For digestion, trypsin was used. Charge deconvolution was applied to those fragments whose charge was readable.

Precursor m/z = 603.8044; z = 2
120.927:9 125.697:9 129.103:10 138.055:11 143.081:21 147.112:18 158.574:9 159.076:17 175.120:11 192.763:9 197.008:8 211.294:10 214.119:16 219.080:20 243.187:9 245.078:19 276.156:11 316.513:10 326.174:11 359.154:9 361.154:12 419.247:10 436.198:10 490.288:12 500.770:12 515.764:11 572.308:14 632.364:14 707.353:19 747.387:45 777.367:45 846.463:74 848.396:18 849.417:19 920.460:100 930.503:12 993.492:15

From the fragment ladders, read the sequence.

The neutral mass calculated from the precursor m/z 603.8044 and charge 2+ is 1205.594 Da.

With water plus a proton (19.018) as the starting point, the y ladder from the C-terminus reads:
y1 147.112: +128.094 = K
y2 276.156: +129.044 = E
y4 490.288: +214.132 = perhaps L/I + T (order unknown)
y6 632.364: +142.076 = tentatively A + A
y7 747.387: +115.023 = D
y8 846.463: +99.076 = V
y9 993.492: +147.029 = M(+15.99)
What is left from the last y ion to MH+: 213.11 = perhaps G + R, or N + V (order unknown)

In the b series, reading runs from the N-terminus and begins at a proton (1.007):
b2 143.081: +142.074 = tentatively A + A
b3 214.119: +71.038 = A
b4 361.154: +147.035 = M(+15.99)

These singly charged ions give only part of the sequence: [gap 142.074]AM[Oxidation]VD[gap 142.076][gap 214.132]EK.

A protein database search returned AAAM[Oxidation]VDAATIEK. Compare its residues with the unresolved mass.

AA weighs 142.074, for the gap of 142.074.
AA weighs 142.074, for the gap of 142.076.
TI weighs 214.132, for the gap of 214.132.
Calculated mass 1205.596 Da; observed 1205.594 Da.

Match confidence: firm, 99%
Marked peaks: 147.112 [y1], 276.156 [y2], 490.288 [y4], 632.364 [y6], 747.387 [y7], 846.463 [y8], 993.492 [y9], 143.081 [b2], 214.119 [b3], 361.154 [b4], 129.103 [y1-H2O], 359.154 [int DAAT]